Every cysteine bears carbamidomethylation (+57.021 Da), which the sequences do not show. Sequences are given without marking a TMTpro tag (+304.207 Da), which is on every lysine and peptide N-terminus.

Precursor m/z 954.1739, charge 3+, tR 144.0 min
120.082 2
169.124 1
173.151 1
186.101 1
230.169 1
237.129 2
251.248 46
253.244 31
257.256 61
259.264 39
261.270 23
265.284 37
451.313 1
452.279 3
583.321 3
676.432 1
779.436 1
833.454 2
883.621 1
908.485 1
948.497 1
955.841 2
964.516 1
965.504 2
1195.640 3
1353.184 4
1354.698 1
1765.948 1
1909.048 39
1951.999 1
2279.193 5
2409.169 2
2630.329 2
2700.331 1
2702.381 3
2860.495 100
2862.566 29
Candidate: FMPVEGMVFCSVECKK [0.90]
Elemental formula: C109[13C]21H209N23[15N]6O33S4 | Monoisotopic mass: 2859.4977 Da | Precursor mass error: +0.8 ppm | Matched intensity: 26% | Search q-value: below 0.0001 | From protein: Testin (Tes, A0A9J7KEE1) | Organism: Cricetulus griseus | Observed mass: 2859.500 Da
Peaks accounted for: prec 2860.495; b8 1195.640; b1 452.279; b2 583.321; y8 2+ 833.454; Imm-F 120.082; b6 965.504; y1 451.313; b4 779.436; y10 2+ 948.497; b5 908.485; y2 883.621

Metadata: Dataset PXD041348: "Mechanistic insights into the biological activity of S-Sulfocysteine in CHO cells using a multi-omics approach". Species: Cricetulus griseus. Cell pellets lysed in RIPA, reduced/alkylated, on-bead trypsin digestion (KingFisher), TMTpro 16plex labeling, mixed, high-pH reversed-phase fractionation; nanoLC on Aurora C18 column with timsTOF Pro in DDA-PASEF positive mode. Experimental condition: run type: fraction series; strain: CHO-K1 GS; material: cells; extract: tryptic peptides, high pH reversed-phase fraction; fraction: fraction 4. The proteins had been digested by trypsin. Run on timsTOF Pro.